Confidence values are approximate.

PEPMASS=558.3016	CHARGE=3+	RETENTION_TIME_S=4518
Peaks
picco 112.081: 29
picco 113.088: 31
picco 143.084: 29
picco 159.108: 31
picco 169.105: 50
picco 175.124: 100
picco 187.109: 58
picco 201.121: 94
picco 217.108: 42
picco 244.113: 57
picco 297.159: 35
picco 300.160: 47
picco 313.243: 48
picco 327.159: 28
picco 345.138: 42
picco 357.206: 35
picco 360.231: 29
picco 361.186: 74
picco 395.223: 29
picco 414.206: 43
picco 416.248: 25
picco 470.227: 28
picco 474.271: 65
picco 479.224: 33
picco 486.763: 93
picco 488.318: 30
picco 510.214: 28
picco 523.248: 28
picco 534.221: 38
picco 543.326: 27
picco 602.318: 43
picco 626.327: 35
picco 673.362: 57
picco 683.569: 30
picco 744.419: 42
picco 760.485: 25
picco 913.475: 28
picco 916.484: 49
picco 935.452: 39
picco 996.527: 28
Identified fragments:
361.186 y3
474.271 y4
602.318 y5
673.362 y6
916.484 y9
187.109 b2
626.327 b7-H2O
345.138 internal TDGA
Assignment: VSITDGALTAAAQLADR
Estimated confidence: 90%
Alternatives: nothing close
PTMs: none
Organism: Corynebacterium glutamicum
Observed mass: 1671.883 Da
Residues the ladder does not order: V1-S2, I3-L8, T9-A11, A15-R17

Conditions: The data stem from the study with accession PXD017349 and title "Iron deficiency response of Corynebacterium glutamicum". Sample source (organism): Corynebacterium glutamicum ATCC 13032. Conditions of this sample: strain: ATCC 13032; genotype: wild type; material: cells; medium: glucose minimal medium; time: late exponential phase; treatment: regular iron; dose: 36 µM iron. Digestion: trypsin. Instrument used: TripleTOF 6600.